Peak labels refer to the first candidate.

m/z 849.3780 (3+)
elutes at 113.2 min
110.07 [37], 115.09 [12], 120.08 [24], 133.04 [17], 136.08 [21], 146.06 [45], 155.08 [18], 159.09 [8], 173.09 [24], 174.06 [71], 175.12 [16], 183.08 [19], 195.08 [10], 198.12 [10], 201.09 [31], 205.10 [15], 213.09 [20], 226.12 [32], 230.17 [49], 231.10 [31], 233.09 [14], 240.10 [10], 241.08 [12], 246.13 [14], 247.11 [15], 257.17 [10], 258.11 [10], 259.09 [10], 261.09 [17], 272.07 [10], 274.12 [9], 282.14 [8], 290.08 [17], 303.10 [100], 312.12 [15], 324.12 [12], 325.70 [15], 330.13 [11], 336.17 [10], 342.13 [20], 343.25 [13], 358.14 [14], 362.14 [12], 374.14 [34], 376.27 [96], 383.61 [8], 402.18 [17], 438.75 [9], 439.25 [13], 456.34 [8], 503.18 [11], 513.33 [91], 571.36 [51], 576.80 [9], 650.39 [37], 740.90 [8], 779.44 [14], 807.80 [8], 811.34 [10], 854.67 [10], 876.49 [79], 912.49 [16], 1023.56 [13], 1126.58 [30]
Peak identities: y1 376.27, y2 513.33, y2²⁺ 257.17, y3 650.39, y3²⁺ 325.70, y4 779.44, y5 876.49, y5²⁺ 438.75, y6 1023.56, y7²⁺ 576.80, b1 174.06, b2 303.10, b3 374.14, b4 503.18, a1 146.06, int(EA-CO) 173.09, int(EA-H2O) 183.08, int(EA) 201.09, int(TM-CO) 205.10, int(ET-H2O) 213.09, int(ET) 231.10, int(TM) 233.09, int(QE-H2O) 240.10, int(EE-H2O) 241.08, int(C[+57.0215]L-CO) 246.13, int(QE) 258.11, int(EE) 259.09, int(ME) 261.09, int(EC[+57.0215]-H2O) 272.07, int(C[+57.0215]L) 274.12, int(EC[+57.0215]) 290.08, int(EAE-H2O) 312.12, int(EAE) 330.13, int(ETM) 362.14, int(C[+57.0215]LQ) 402.18, Imm-H 110.07, Imm-F 120.08, Imm-C(cam) 133.04, cleaved tag 230.17
Match: [+42.0106]-MEAEETMEC[+57.0215]LQEFPEHHK[+229.1629]
Estimated probability: 99%
Modified residues: acetylation on the N-terminus, carbamidomethylation on C9 and a TMT 6/10/11-plex tag on K18
Monoisotopic mass: 2545.1126 Da
Precursor mass error: -0.2 ppm
Cleavages seen: 11 of 17
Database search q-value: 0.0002
Measured neutral mass: 2545.112 Da

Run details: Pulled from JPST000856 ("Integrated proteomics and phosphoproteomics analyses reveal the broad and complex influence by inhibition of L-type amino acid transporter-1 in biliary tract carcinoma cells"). The sample originates from Homo sapiens. Sample conditions: strain: KKU-213; material: biliary tract cancer cells; extract: whole proteome. Digestion was done with trypsin. Acquired on Q Exactive.